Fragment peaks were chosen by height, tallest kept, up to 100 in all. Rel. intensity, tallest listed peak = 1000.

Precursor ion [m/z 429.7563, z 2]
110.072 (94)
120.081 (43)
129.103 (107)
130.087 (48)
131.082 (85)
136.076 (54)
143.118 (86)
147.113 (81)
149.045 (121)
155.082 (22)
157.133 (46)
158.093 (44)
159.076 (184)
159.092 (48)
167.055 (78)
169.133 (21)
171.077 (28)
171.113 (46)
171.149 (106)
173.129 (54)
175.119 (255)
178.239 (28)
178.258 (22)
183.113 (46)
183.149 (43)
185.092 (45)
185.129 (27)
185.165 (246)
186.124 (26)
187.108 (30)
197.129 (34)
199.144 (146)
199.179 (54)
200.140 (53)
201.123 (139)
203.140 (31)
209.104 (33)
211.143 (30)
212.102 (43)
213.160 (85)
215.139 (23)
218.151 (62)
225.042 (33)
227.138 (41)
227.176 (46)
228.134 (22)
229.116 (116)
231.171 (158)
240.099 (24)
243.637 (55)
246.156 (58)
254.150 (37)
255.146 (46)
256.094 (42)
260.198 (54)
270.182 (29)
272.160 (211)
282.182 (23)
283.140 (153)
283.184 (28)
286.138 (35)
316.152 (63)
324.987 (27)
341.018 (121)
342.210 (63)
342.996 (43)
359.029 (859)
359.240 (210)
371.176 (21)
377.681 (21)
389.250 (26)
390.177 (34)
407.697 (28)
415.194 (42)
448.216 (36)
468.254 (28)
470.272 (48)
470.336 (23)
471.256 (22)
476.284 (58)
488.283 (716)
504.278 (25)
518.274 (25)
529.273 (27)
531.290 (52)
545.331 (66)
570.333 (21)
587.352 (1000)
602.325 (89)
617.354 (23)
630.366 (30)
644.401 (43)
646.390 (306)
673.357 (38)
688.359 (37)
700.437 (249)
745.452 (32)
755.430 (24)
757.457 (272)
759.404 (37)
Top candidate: TGLVELAR
Confidence in the match: 99%
Precursor error: +1.1 ppm
Matched intensity: 39%
Measured neutral mass: 857.498 Da
Residues the ladder does not order: none
Annotated peaks: 587.352: y5+, 488.283: y4+, 757.457: y7+, 175.119: y1+, 700.437: y6+, 272.160: b3+, 359.240: y3+, 159.076: b2+, 131.082: a2+, 342.210: y3-NH3+, 246.156: y2+, 470.272: y4-H2O+, 158.093: y1-NH3+, 254.150: b3-H2O+, 270.182: internal-GLV, 471.256: y4-NH3+

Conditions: The sample material stems from Moorella thermoacetica ATCC 39073. Experimental condition: strain: ATCC 39073. The proteins were cleaved with trypsin. Run on Orbitrap Fusion Lumos, fragmented with HCD.